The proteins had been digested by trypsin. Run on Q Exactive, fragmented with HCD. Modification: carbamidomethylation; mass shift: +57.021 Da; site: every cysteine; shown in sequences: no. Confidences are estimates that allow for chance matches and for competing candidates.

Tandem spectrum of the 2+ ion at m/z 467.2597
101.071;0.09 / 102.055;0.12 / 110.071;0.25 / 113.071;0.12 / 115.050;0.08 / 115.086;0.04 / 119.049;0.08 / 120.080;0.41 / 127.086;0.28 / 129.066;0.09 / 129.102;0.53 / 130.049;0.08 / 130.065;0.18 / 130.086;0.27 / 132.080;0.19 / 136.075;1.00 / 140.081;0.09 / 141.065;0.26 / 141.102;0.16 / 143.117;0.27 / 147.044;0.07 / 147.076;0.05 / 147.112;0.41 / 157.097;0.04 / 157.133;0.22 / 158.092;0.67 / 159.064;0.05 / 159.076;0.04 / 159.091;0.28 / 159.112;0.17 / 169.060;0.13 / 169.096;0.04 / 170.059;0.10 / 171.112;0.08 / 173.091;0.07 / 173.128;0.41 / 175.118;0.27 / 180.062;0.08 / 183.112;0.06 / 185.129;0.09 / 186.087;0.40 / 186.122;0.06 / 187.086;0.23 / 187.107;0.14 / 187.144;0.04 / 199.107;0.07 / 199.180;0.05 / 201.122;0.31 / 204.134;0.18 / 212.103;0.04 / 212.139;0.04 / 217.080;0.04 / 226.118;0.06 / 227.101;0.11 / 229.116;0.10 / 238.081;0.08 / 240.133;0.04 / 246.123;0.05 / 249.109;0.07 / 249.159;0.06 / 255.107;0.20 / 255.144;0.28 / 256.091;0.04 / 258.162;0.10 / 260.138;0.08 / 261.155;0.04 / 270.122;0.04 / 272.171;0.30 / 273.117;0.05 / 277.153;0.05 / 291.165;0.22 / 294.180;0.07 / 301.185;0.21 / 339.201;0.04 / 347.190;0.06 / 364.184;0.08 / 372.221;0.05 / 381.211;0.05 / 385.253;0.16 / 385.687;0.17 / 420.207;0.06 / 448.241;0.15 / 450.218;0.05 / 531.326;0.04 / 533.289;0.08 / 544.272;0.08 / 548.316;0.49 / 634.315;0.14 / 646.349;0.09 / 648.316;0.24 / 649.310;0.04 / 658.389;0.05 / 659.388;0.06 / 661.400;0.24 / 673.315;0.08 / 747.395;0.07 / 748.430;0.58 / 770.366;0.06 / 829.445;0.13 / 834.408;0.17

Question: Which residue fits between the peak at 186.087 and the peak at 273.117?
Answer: Subtraction gives 87.030, which matches the residue mass of serine (S) (87.032).

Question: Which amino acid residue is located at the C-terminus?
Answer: R (arginine).

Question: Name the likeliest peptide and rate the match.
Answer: NASLYIPR
How sure: 99%
Could also be: none

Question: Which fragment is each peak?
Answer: immonium Y (136.075), a2+ (158.092), b2-NH3+ (169.060), y1+ (175.118), b2+ (186.087), b3-H2O+ (255.107), y2-NH3+ (255.144), b3-NH3+ (256.091), y2+ (272.171), b3+ (273.117), internal SLY (364.184), y3+ (385.253), y4+ (548.316), y5+ (661.400), y6+ (748.430)

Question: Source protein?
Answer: Rab proteins geranylgeranyltransferase component A (DASC09_037220, A0AAV5QPE4, Saccharomycopsis crataegensis), residues 112 to 119.

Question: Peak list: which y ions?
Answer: y1, y2, y3, y4, y5 and y6.

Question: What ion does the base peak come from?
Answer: m/z 136.075 is identified as immonium Y, representing the immonium ion of tyrosine.